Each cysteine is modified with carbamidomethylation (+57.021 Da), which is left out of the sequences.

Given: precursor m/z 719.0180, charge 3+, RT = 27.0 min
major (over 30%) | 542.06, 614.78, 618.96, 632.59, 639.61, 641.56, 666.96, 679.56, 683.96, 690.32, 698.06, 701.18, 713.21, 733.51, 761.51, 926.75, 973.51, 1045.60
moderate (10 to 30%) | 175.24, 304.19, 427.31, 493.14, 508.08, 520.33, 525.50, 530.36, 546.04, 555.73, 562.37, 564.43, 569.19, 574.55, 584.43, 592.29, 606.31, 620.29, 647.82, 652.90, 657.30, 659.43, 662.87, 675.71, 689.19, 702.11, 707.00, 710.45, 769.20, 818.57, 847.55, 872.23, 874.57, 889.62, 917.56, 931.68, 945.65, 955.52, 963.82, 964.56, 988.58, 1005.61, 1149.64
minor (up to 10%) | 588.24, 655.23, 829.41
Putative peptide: EVSERDLSGHGGGLAAVTDER
Reliability: 0.99
Other possibilities: none in contention
Formula: C87H143N29O35; Monoisotopic mass: 2154.0301 Da; Backbone bonds with an ion: 12 of 20
Fragment annotation:
* 175.24 = y1
* 304.19 = y2
* 520.33 = y4
* 690.32 = y6
* 761.51 = y7
* 874.57 = y8
* 931.68 = y9
* 988.58 = y10
* 1045.60 = y11
* 620.29 = y13++
* 829.41 = b7
* 973.51 = b9
* 555.73 = b10++
* 584.43 = b11++
* 641.56 = b13++
* 698.06 = b14++
* 733.51 = b15++
* 818.57 = b17++
* 926.75 = b19++
* 917.56 = b19-H2O++
* 769.20 = b16++ or y16-H2O++
* 713.21 = parent-H2O+++

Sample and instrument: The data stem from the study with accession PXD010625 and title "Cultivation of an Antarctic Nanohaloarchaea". Sample conditions: run type: fraction series; organism: Candidatus Nanohaloarchaeum antarcticus with Halorubrum lacusprofundi (enrichment co-culture); material: cells (whole cell protein extract); extract: SDS-PAGE gel slice, in-gel trypsin digest; fraction: gel slice 175-315 kDa. The digest was prepared with trypsin. Mass spectrometer: Orbitrap Fusion Lumos. The fragment scans are low resolution (about ±0.5 m/z).